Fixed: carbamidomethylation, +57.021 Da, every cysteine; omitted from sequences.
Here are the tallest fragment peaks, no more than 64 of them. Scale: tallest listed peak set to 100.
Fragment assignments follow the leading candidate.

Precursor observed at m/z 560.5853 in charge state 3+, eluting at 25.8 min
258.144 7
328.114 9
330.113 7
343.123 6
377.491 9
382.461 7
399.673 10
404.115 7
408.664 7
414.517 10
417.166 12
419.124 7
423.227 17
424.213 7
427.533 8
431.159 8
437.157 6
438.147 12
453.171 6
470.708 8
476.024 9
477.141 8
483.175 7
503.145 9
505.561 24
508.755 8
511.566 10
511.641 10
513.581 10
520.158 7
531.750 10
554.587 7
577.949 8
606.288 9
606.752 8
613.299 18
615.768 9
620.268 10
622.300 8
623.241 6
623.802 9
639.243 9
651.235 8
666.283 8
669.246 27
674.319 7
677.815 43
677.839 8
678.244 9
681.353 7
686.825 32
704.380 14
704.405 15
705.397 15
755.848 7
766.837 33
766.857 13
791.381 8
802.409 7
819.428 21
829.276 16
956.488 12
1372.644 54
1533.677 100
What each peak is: 423.227 = y(3)+, 704.405 = y(6)+, 819.428 = y(7)+, 956.488 = y(8)+, 622.300 = y(11)++, 1372.644 = y(12)+, 686.825 = y(12)++, 766.837 = y(13)++, 511.566 = y(13)+++, 437.157 = b(3)+, 431.159 = b(7)++, 258.144 = y(2)-H2O+, 802.409 = y(7)-NH3+, 613.299 = y(11)-H2O++, 677.815 = y(12)-H2O++, 620.268 = b(11)-H2O++, 554.587 = parent-H2O+++, 417.166 = internal EETG, 419.124 = internal CEE
Best candidate: FCEETGHDPALFEK
Assignment confidence: 99%
PTMs: only the fixed ones; Bond coverage: 7 of 13; Protein's organism: Brucella abortus; Precursor neutral mass: 1678.734 Da

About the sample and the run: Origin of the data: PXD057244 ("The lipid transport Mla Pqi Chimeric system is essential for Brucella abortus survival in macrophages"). The biological material was derived from Brucella abortus. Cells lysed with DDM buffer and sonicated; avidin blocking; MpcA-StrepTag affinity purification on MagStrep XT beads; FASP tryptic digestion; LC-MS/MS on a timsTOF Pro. Sample details: material: cell lysate; extract: Strep-tag affinity pull-down of MpcA (MagStrep XT beads). Proteolysis was carried out with trypsin. Data were collected on timsTOF Pro.